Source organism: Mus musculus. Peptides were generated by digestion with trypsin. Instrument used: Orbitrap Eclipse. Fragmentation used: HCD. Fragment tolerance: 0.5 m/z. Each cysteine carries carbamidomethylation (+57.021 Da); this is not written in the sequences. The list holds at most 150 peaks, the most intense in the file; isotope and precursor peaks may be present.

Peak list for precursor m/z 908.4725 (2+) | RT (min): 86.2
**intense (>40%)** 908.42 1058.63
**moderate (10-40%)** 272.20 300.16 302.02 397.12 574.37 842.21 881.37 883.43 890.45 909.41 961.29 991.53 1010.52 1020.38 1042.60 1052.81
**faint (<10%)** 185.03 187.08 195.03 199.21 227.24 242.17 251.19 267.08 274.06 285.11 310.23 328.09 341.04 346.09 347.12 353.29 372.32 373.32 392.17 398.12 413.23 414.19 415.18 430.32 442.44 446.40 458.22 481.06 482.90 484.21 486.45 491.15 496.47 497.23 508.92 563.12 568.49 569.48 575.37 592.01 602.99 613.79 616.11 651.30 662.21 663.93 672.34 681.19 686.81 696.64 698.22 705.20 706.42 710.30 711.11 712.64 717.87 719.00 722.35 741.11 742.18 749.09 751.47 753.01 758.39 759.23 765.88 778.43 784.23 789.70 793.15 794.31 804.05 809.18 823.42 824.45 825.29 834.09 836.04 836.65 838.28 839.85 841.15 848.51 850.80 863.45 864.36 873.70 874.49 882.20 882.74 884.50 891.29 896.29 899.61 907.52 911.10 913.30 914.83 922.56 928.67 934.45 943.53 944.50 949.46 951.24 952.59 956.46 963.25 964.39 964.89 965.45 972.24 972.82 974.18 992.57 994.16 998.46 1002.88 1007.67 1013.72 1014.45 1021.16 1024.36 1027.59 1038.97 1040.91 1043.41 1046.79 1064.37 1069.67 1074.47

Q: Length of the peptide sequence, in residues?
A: 17 amino acid residues.

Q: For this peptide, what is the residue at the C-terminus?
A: It is arginine (R).

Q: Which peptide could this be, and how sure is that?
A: DGEALPIQPHQLSASPR (0.95)

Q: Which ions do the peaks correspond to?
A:
272.20	y2
430.32	y4
758.39	y7
302.02	b3
824.45	b8
1058.63	b10
413.23	y4-NH3
274.06	a3
458.22	a5
899.61	parent-H2O^2+
825.29	b8 isotope

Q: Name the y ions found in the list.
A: y2, y4 and y7.

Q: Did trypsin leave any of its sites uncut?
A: None present.

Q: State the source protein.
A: Katanin-interacting protein (Katnip, Q8C753), residues 1228 to 1244.

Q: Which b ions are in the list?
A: b3, b8 and b10.